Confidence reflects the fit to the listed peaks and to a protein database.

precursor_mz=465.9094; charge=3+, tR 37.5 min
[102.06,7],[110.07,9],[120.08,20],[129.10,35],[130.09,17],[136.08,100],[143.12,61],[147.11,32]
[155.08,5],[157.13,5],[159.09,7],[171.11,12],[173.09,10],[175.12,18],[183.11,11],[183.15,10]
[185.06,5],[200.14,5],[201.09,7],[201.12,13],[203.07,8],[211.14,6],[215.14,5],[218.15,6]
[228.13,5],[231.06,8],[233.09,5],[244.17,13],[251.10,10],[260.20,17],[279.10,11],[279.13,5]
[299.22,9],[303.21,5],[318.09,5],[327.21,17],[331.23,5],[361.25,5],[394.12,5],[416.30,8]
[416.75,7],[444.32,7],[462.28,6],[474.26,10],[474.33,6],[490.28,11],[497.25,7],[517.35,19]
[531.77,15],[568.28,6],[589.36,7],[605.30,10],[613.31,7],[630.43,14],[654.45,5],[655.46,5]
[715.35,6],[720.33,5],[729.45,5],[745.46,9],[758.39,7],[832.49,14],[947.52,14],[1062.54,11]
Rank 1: GLYDDSDLTLKR
Probability: 99%
Alternatives: n/a
PTMs: none
From protein: Major antigen-like (LOC116302482, A0A6P8ILJ0)
Location: 47-58
Measured neutral mass: 1394.706 Da
Order not fixed by the main ion series: G1-L2
Identified fragments:
imm Y 136.08
a2 143.12
b2 171.11
y1 175.12
internal DS-H2O 185.06
y3-NH3++ 200.14
internal DS 203.07
internal LT 215.14
internal DD 231.06
internal YD-CO 251.10
internal YD 279.10
y2 303.21
internal DDS 318.09
internal YDD 394.12
y3 416.30
y7++ 416.75
y8++ 474.26
y4 517.35
y9++ 531.77
y10++ 613.31
y5 630.43
y6 745.46
y7 832.49
y8 947.52
y9 1062.54

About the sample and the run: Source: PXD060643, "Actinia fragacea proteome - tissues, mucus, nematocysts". Taxon: Actinia fragacea. The sample: extract: SDT buffer protein extract, trypsin digest. Protein cleavage by trypsin. Instrument and fragmentation method: Q Exactive HF, HCD.